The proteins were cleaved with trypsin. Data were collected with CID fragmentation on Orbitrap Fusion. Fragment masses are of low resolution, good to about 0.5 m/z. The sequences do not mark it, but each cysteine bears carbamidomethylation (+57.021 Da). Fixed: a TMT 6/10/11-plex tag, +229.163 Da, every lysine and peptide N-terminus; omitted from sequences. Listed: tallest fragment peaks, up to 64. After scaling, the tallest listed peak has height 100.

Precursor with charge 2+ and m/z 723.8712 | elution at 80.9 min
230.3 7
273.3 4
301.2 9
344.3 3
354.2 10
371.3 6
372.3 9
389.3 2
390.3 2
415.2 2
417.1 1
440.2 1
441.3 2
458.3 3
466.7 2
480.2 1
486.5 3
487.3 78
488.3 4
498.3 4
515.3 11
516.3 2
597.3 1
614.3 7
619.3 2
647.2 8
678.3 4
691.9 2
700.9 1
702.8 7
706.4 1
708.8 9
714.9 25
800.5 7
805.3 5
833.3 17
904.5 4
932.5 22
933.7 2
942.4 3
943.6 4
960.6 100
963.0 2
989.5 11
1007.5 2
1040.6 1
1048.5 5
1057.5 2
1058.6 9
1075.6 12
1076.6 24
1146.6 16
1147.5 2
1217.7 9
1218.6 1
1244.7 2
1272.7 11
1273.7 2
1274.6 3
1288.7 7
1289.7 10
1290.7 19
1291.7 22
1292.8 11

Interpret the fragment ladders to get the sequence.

Precursor m/z 723.8712 at 2+ works out to 1445.728 Da neutral mass.

y ions, from the C-terminus, starting at water plus a proton (19.018):
y? 371.3: +352.3 = residues left unassigned
y? 458.3: +87.0 = S
y? 515.3: +57.0 = G
y? 614.3: +99.0 = V
y? 800.5: +186.2 = W
y? 960.6: +160.1 = C(+57.02)
y? 1075.6: +115.0 = D
y? 1146.6: +71.0 = A
Gap from the last y ion to MH+: 300.1 = A with the terminal +229.16

From a start of one proton (1.007), the b ions read from the N-terminal end:
b1 301.2: +300.2 = A with the terminal +229.16
b2 372.3: +71.1 = A
b3 487.3: +115.0 = D
b4 647.2: +159.9 = C(+57.02)
b5 833.3: +186.1 = W
b6 932.5: +99.2 = V
b7 989.5: +57.0 = G
b8 1076.6: +87.1 = S
b10 1272.7: +196.1 = a gap that could be P + V
Remainder from the last b ion to MH+ minus water: 156.0 = R

Reading, N- to C-terminus: AADCWVGS[196.1 Da]R (unresolved stretches are given as masses).

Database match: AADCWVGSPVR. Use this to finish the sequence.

196.1: PV, 196.121 by calculation
Total: 1445.729 Da calculated, 1445.728 Da from the precursor.

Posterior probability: 99%
Annotation:
ion	m/z
a1	273.3
b1	301.2
a2	344.3
b2-18 or y3-17	354.2
y3	371.3
b2	372.3
y4	458.3
b3	487.3
b3 iso1	488.3
y5-17	498.3
y5	515.3
y5 iso1	516.3
y6	614.3
b4	647.2
p-18^2	714.9
y7	800.5
a5	805.3
b5	833.3
a6	904.5
b6	932.5
y8-18	942.4
y8-17	943.6
y8	960.6
b7	989.5
a8	1048.5
y9-18	1057.5
b8-18 or y9-17	1058.6
y9	1075.6
b8	1076.6
y10	1146.6
y10 iso1	1147.5
a10	1244.7
b10	1272.7
b10 iso1	1273.7